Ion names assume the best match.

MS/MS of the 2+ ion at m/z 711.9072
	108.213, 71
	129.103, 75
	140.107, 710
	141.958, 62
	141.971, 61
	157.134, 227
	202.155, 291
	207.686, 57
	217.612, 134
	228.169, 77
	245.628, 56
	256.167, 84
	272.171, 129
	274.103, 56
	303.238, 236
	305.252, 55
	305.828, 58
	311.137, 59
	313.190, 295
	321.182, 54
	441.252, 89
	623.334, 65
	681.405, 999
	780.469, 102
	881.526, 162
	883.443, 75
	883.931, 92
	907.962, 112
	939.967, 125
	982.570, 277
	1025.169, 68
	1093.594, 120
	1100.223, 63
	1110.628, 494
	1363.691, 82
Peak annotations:
| m/z | ion |
|---|---|
| 272.171 | y2 |
| 681.405 | y5 |
| 780.469 | y6 |
| 881.526 | y7 |
| 982.570 | y8 |
| 1110.628 | y9 |
| 313.190 | b2 |
| 441.252 | b3 |
| 1093.594 | y9-NH3 |
| 157.134 | a1 |
Ranked matches: {"K[Propionyl]QQTTVPQK[Propionyl]PR": "90%"}
Formula: C62H107N19O19 | Theoretical neutral mass: 1421.7991 Da | Precursor mass error: +0.6 ppm | Backbone bonds with an ion: 6 of 10 | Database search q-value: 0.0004 | From protein: Polymerase delta-interacting protein 3 (POLDIP3, Q9BY77) | Residues: 102-112 | Residues whose order the peaks leave open: K1-Q2, P7-K9, P10-R11

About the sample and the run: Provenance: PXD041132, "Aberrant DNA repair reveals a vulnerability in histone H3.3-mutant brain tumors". Sample from Homo sapiens. Sample conditions: run type: blank. Proteins were cut into peptides with trypsin. Fragmentation was carried out by HCD, with Q Exactive HF as the instrument.